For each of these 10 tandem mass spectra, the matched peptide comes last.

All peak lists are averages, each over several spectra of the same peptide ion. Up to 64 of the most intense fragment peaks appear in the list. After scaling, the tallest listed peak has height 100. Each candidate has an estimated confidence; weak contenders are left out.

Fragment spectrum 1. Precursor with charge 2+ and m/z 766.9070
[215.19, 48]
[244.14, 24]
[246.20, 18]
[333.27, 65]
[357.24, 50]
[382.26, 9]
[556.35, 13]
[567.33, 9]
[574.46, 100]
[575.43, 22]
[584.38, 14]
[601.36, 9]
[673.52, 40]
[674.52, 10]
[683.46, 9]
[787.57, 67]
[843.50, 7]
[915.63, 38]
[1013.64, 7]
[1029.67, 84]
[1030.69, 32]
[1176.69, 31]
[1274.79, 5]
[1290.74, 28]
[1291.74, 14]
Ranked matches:
1) IENFNQNVGALSVK	99%
Explained intensity: 90%
Stretches of unproven order: I1-E2, G9-L11, V13-K14
Annotated peaks:
215.19 a2
246.20 y2
333.27 y3
357.24 b3
556.35 y6-H2O
574.46 y6
575.43 y6 isotope
601.36 b5-NH3
673.52 y7
674.52 y7 isotope
787.57 y8
843.50 b7-NH3
915.63 y9
1029.67 y10
1030.69 y10 isotope
1176.69 y11
1290.74 y12
1291.74 y12 isotope

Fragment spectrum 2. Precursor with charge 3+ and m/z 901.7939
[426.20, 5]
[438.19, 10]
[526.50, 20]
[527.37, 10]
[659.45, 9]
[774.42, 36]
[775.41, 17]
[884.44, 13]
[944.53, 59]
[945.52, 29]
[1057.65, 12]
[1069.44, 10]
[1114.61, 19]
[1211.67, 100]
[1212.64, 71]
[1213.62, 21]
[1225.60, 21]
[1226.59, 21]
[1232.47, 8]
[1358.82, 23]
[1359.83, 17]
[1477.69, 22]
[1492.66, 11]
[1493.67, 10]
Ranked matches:
1) IGHSNQGNNM[Oxidation]YLFPGIGLGTLLSGAR	90%
Explained intensity: 74%
Stretches of unproven order: I1-M10, G17-L18, G19-R26
Annotated peaks:
774.42 y8
775.41 y8 isotope
944.53 y10
945.52 y10 isotope
1057.65 y11
1069.44 b10
1114.61 y12
1211.67 y13
1212.64 y13 isotope
1232.47 b11
1358.82 y14
1359.83 y14 isotope
1492.66 b13
1493.67 b13 isotope

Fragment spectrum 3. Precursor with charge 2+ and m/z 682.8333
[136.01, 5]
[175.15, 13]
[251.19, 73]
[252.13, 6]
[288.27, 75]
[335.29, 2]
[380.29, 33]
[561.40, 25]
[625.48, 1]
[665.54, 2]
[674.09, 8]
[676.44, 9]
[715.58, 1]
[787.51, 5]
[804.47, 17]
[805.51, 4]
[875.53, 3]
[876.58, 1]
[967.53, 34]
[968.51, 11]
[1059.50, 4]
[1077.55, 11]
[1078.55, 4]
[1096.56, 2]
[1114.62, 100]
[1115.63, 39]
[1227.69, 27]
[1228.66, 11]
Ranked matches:
1) HLFYQDASDLR	99%
Explained intensity: 96%
Stretches of unproven order: Y4-Q5, D6-A7, S8-D9
Annotated peaks:
136.01 Y immonium
175.15 y1
251.19 b2
288.27 y2
380.29 b3-H2O
561.40 b4 or y5
674.09 p-H2O++
676.44 y6
804.47 y7 or b6
875.53 b7
876.58 b7 isotope
967.53 y8
968.51 y8 isotope
1059.50 b9-H2O
1077.55 b9
1078.55 b9 isotope
1096.56 y9-H2O
1114.62 y9
1115.63 y9 isotope
1227.69 y10
1228.66 y10 isotope

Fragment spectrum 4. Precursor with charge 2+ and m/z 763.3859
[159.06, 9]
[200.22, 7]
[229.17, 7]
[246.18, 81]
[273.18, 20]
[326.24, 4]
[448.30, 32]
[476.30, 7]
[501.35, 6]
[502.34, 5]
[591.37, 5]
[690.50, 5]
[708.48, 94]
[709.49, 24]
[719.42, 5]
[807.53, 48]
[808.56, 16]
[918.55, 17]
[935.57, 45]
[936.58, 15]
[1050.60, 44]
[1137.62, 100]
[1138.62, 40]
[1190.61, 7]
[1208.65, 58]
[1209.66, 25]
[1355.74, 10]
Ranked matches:
1) GLFASDQVLFSDAR	99%
Explained intensity: 93%
Stretches of unproven order: G1-L2, L9-F10, S11-D12, A13-R14
Annotated peaks:
229.17 y2-NH3
246.18 y2
448.30 y4
476.30 b5
591.37 b6
690.50 y6-H2O
708.48 y6
709.49 y6 isotope
719.42 b7
807.53 y7
808.56 y7 isotope
918.55 y8-NH3
935.57 y8
936.58 y8 isotope
1050.60 y9
1137.62 y10
1138.62 y10 isotope
1190.61 y11-H2O
1208.65 y11
1209.66 y11 isotope
1355.74 y12

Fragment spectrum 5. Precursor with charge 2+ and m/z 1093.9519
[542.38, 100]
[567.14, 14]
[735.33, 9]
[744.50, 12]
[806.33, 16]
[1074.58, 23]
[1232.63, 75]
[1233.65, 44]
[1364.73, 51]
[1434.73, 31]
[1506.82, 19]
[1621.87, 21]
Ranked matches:
1) GSDC[Carbamidomethyl]FDAAMASDSESNPQAVK	90%
Explained intensity: 78%
Stretches of unproven order: G1-F5, D6-A7, A8-M9, A10-S11, D12-N16, P17-K21
Annotated peaks:
542.38 y5
567.14 b5
735.33 b7-H2O
744.50 y15-H2O++
806.33 b8-H2O
1074.58 y10
1232.63 y12
1233.65 y12 isotope
1434.73 y14

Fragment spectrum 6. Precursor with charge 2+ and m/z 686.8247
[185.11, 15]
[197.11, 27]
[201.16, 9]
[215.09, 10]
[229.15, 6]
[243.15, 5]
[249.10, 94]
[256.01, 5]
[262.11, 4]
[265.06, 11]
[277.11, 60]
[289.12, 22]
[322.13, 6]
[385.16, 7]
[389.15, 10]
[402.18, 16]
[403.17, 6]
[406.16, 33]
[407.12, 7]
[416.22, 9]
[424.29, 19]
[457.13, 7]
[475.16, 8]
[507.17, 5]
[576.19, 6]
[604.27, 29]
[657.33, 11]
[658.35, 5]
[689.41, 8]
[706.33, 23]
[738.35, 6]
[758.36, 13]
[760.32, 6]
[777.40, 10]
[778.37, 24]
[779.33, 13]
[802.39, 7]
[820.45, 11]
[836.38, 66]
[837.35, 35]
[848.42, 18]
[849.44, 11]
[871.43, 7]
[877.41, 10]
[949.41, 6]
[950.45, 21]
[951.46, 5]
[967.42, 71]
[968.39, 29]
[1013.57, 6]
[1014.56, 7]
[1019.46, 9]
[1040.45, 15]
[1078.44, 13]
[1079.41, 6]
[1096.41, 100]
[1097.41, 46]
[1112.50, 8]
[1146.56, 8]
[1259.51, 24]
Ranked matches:
1) IYEMMTMALGGR	99%
Explained intensity: 66%
Stretches of unproven order: M5-T6, M7-A8, G10-R12
Annotated peaks:
215.09 y2-NH3
249.10 a2
277.11 b2
289.12 y3
385.16 y4-NH3
389.15 b3-NH3
402.18 y4
403.17 y4 isotope
406.16 b3
407.12 b3 isotope
475.16 y9-H2O++
604.27 y6
836.38 y8
837.35 y8 isotope
949.41 y9-H2O
950.45 y9-NH3
951.46 y9-NH3 isotope
967.42 y9
968.39 y9 isotope
1078.44 y10-H2O
1096.41 y10
1097.41 y10 isotope
1259.51 y11

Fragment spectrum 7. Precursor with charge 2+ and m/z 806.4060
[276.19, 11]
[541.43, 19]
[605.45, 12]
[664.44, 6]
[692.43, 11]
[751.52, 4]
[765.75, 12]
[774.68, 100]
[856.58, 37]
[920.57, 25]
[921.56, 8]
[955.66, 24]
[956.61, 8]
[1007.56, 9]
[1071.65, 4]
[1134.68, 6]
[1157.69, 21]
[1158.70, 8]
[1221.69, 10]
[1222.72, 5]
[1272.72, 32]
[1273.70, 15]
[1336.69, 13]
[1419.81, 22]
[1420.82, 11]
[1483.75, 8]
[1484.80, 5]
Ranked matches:
1) KFDSDVSLDVIAM[Oxidation]R	90%
Explained intensity: 44%
Stretches of unproven order: D5-V6, S7-D9, V10-R14
Annotated peaks:
276.19 b2
605.45 y5
664.44 a6
692.43 b6
751.52 a7
920.57 y8
921.56 y8 isotope
1007.56 b9
1134.68 y10
1221.69 y11
1222.72 y11 isotope
1272.72 b12-H2O
1336.69 y12
1419.81 b13-H2O
1420.82 b13-H2O isotope
1483.75 y13
1484.80 y13 isotope

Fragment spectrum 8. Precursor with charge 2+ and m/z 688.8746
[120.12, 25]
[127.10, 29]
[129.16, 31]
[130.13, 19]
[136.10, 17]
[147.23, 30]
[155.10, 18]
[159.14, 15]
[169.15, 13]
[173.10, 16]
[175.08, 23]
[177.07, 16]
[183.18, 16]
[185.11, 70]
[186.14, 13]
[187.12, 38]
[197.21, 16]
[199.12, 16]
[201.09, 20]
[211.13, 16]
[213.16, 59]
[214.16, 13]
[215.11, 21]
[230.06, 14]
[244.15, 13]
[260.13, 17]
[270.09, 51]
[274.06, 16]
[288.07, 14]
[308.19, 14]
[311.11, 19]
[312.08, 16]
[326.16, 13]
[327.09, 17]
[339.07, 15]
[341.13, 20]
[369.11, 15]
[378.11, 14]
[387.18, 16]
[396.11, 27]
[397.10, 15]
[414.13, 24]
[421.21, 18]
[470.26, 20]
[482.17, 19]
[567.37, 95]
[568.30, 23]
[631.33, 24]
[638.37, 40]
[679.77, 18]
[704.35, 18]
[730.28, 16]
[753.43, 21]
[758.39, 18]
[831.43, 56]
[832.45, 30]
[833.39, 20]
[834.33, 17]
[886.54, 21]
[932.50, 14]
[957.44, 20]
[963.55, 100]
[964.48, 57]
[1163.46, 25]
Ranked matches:
1) GPDGSPLDAPPLIK	99%
Explained intensity: 39%
Stretches of unproven order: G1-P2, P6-L7, P11-L12
Annotated peaks:
127.10 a2
129.16 y1-H2O
147.23 y1
155.10 b2
260.13 y2
270.09 b3
327.09 b4
396.11 b5-H2O
414.13 b5
470.26 y4
567.37 y5
568.30 y5 isotope
638.37 y6
679.77 p-H2O++
753.43 y7
963.55 y9
964.48 y9 isotope

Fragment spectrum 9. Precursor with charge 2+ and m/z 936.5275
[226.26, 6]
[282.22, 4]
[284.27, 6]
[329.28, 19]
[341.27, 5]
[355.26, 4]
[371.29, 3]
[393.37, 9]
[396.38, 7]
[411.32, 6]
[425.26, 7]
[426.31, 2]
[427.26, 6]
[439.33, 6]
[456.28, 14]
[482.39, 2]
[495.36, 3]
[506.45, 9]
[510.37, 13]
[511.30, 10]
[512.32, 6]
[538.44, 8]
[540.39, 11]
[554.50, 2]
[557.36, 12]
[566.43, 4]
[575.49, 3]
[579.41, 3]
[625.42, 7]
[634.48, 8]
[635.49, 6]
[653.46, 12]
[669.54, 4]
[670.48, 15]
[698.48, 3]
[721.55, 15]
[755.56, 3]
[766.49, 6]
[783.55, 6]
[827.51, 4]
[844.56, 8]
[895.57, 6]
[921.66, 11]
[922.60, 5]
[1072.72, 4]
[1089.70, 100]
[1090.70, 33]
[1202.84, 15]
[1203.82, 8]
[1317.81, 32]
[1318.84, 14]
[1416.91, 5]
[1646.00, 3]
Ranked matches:
1) ILDNVDLPASISQLFVK	99%
Explained intensity: 65%
Stretches of unproven order: D3-N4, P8-A9, S10-I11, F15-K17
Annotated peaks:
393.37 y3
439.33 b4-NH3
456.28 b4
506.45 y4
538.44 b5-NH3
634.48 y5
653.46 b6-NH3
670.48 b6
721.55 y6
755.56 a7
766.49 b7-NH3
783.55 b7
921.66 y8
922.60 y8 isotope
1072.72 y10-NH3
1089.70 y10
1090.70 y10 isotope
1202.84 y11
1203.82 y11 isotope
1317.81 y12
1318.84 y12 isotope
1416.91 y13
1646.00 y15

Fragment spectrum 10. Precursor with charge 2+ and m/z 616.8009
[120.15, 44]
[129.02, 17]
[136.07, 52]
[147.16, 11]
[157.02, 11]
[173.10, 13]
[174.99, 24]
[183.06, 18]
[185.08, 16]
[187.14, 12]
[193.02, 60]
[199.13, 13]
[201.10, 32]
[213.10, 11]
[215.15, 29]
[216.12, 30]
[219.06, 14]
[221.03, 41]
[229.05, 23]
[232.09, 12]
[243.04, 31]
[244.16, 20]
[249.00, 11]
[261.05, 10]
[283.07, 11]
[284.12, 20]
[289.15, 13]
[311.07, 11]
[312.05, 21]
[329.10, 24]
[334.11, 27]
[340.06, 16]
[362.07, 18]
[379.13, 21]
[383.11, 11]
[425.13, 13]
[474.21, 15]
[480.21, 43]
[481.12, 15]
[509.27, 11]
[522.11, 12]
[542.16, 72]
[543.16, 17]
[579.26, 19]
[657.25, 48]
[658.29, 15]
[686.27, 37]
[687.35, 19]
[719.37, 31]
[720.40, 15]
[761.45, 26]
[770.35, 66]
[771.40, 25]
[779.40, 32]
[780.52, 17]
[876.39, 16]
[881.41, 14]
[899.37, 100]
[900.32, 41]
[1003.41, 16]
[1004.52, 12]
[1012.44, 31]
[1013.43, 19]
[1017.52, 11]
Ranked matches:
1) GYIELDYFGR	99%
Explained intensity: 50%
Stretches of unproven order: G1-Y2
Annotated peaks:
120.15 F immonium
136.07 Y immonium
157.02 y1-H2O
174.99 y1
193.02 a2
221.03 b2
232.09 y2
329.10 y5++
334.11 b3
362.07 y3-NH3
379.13 y3
542.16 y4
543.16 y4 isotope
657.25 y5
658.29 y5 isotope
770.35 y6
771.40 y6 isotope
881.41 y7-H2O
899.37 y7
900.32 y7 isotope
1012.44 y8
1013.43 y8 isotope

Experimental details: Species of origin: Zea mays. The peptide ions were fragmented by HCD. Fragment m/z values are accurate only to about 0.5.